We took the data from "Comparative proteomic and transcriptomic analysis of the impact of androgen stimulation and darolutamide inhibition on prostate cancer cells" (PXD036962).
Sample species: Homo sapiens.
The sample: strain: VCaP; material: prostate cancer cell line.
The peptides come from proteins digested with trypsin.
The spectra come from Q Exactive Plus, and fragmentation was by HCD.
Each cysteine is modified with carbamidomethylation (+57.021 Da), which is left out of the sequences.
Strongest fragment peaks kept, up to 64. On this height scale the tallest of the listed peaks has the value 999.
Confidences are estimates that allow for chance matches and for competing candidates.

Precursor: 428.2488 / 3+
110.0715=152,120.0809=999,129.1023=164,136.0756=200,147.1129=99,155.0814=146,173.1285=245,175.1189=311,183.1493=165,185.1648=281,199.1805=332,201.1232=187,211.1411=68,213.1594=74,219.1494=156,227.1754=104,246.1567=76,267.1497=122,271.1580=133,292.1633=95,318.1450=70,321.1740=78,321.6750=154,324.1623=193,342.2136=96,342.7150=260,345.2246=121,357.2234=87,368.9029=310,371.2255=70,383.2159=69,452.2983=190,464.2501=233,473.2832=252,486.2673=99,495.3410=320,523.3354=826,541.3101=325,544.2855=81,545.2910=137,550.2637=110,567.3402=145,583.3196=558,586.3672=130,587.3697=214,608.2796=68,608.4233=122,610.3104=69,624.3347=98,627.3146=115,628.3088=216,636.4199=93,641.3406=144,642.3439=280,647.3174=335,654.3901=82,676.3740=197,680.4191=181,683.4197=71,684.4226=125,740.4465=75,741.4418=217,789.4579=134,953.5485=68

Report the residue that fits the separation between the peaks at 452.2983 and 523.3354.
Taking the difference yields 71.0371, in agreement with alanine (A), residue mass 71.0371.

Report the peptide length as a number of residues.
Number of residues: 11.

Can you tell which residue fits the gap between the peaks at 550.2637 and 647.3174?
With a residue mass of 97.0528, proline (P) matches the gap of 97.0537.

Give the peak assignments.
175.1189 y1 +R; 550.2637 y4 +EM[Oxidation]V; 647.3174 y5 +P; 324.1623 y5^2; 452.2983 b4; 523.3354 b5 +A; 636.4199 b6 +L; 357.2234 y3-CH4SO; 486.2673 y4-CH4SO; 583.3196 y5-CH4SO; 292.1633 y5-CH4SO^2; 120.0809 b2-NH3^2; 495.3410 a5; 608.4233 a6

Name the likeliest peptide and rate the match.
1) RVPVALPEM[Oxidation]VR | 99%
Apparently also in the isolation window: LGPLQVAR/2 at m/z 427.27, with 246.1567 y2; 345.2246 y3; 473.2832 y4; 586.3672 y5; 683.4197 y6; 740.4465 y7